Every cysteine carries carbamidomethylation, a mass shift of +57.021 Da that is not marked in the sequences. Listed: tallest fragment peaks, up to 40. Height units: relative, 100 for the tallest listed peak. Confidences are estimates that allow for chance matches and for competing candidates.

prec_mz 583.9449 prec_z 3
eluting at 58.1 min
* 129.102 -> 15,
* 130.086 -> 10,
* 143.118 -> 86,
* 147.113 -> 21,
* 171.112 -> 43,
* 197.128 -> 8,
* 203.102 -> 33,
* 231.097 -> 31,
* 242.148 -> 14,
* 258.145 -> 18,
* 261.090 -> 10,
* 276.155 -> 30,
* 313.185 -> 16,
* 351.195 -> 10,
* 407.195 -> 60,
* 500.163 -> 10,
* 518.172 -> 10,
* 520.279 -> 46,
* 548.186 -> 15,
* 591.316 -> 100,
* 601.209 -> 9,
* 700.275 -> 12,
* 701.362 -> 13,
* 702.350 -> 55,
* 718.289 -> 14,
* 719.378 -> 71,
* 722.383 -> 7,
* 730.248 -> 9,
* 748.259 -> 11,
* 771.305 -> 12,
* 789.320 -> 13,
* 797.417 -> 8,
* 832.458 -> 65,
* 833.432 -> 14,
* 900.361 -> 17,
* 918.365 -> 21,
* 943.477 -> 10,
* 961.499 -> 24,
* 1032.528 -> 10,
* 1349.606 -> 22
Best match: AVTESDDAELQALMEK
Confidence in the match: firm
Close rivals: n/a
Mods: none; Calculated monoisotopic mass: 1748.8138 Da; Precursor mass error: -0.6 ppm; Cleavages seen: 10 of 15; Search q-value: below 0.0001; Organism: Sordaria macrospora; Measured neutral mass: 1748.813 Da; Order taken from the database: A1-V2, T3-D7
Explained peaks: y1-H2O = 129.10, y1-NH3 = 130.09, a2 = 143.12, y1 = 147.11, b2 = 171.11, internal-TE-CO = 203.10, internal-TE = 231.10, internal-LQ = 242.15, y2-H2O = 258.15, internal-ME = 261.09, y2 = 276.16, internal-LQA = 313.19, y3 = 407.20, y4 = 520.28, y5 = 591.32, b7-H2O = 700.28, y6-H2O = 701.36, y6-NH3 = 702.35, b7 = 718.29, y6 = 719.38, b8 = 789.32, y7 = 832.46, b9-H2O = 900.36, b9 = 918.37, y8 = 961.50, y9 = 1032.53

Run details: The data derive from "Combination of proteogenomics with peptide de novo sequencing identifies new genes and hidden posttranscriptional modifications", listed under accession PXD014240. The sample comes from Sordaria macrospora. Conditions of this sample: strain: R19027 (wild type); genotype: wild type; genome: PRJNA391581; material: mycelium; time: 7 days; medium: BMM liquid medium; method: trypsin digestion, pH 8. Protease for the digest: trypsin.